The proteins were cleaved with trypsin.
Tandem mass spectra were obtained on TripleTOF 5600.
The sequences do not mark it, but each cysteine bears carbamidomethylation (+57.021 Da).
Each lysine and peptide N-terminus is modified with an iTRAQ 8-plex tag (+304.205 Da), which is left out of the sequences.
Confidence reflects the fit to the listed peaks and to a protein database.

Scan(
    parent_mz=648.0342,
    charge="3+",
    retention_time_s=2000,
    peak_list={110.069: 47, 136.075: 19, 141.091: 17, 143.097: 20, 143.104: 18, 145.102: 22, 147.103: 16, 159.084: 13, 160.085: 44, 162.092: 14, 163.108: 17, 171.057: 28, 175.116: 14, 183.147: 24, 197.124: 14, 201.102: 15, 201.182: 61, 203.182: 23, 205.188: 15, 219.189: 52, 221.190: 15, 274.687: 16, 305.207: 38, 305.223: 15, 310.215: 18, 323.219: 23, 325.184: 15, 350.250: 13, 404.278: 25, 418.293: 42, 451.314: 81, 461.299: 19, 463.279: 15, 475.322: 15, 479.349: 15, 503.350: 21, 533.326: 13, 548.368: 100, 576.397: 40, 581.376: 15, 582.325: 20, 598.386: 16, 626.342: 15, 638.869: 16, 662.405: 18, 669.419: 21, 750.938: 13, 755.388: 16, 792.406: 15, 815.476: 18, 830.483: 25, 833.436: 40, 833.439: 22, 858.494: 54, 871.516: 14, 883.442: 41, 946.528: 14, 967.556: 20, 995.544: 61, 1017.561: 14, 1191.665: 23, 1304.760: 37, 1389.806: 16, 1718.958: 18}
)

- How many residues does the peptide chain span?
  Residues: 11.

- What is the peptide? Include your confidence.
  LYHDIAQQAFK
Chance of being right: 99%

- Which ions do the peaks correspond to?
  451.31 y1, 110.07 immonium H, 418.29 b1, 833.44 b4, 669.42 y3, 136.08 immonium Y, 598.39 y2, 946.53 b5, 1017.56 b6

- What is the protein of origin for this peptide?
  Eukaryotic translation initiation factor 3 subunit A (Eif3a, P23116), residues 173 to 183.

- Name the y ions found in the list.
  y1, y2 and y3.